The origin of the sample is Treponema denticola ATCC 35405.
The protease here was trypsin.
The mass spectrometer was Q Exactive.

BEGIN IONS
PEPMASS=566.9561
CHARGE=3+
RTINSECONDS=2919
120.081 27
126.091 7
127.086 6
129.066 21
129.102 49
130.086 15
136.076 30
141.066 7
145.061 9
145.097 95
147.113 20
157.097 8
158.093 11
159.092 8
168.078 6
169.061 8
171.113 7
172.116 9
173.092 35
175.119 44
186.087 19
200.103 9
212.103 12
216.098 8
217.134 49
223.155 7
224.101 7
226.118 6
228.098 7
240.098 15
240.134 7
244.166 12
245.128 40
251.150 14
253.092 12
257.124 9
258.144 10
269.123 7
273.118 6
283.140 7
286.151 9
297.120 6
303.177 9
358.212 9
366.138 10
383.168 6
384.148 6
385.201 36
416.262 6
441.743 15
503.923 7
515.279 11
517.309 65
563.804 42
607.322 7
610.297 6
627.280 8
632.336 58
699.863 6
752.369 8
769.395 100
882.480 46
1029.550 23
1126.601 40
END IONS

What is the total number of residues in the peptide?
Peptide length = 16 residues.

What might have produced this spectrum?
TAQGAGSPFLHDTLQR (prob. 99%)

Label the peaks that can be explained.
Imm-F at 120.081, int(GA) at 129.066, int(GS) at 145.061, a2 at 145.097, y1-NH3 at 158.093, b2 at 173.092, y1 at 175.119, int(QG) at 186.087, int(AQ) at 200.103, int(AGS) at 216.098, int(PF-CO) at 217.134, int(LH-CO) at 223.155, int(PF) at 245.128, int(LH) at 251.150, int(HD) at 253.092, int(AQG) at 257.124, int(GAGS) at 273.118, b3-H2O at 283.140, y2-NH3 at 286.151, y2 at 303.177, int(PFL) at 358.212, y6²⁺ at 385.201, y3 at 416.262, y7²⁺ at 441.743, y8²⁺ at 515.279, y4 at 517.309, y9²⁺ at 563.804, y10²⁺ at 607.322, int(PFLHD) at 610.297, y5 at 632.336, y13²⁺ at 699.863, y6-NH3 at 752.369, y6 at 769.395, y7 at 882.480, y8 at 1029.550, y9 at 1126.601

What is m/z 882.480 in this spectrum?
The annotation at m/z 882.480 is y7, which stands for the last 7 residues (LHDTLQR), charge 1+.

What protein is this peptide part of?
M18 family aminopeptidase (TDE_0829, Q73PH0), residues 271 to 286.